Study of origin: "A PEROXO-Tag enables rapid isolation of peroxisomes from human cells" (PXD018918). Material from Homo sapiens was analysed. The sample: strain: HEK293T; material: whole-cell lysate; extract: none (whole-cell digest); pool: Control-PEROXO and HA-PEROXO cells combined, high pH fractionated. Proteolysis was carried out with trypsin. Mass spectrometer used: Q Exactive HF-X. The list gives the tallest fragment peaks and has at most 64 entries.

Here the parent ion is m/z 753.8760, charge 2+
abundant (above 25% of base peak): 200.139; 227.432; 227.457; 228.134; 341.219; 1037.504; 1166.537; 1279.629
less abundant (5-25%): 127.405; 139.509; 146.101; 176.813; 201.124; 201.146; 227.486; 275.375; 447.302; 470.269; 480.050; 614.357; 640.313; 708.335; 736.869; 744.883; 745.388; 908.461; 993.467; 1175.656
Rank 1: NILEESLC(+45.99)ELVAK
Match confidence: probable
Mods: methylthio (MMTS) blocking on C8
Chemical formula: C64H111N15O22S2
Precursor mass error: -6.3 ppm
Bond coverage: 5 of 12
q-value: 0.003
Protein: DNA-dependent protein kinase catalytic subunit (PRKDC, P78527)
Organism: Homo sapiens
Stretches of unproven order: N1-I2, S6-L7, C8-K13
Annotation: 200.139 a2 | 201.124 y2-17 | 228.134 b2 | 341.219 b3 | 470.269 b4 | 640.313 y11^2+ | 708.335 y6 | 744.883 precursor-18^2+ | 745.388 precursor-18^2+ iso1 | 908.461 y8 | 1037.504 y9 | 1166.537 y10 | 1279.629 y11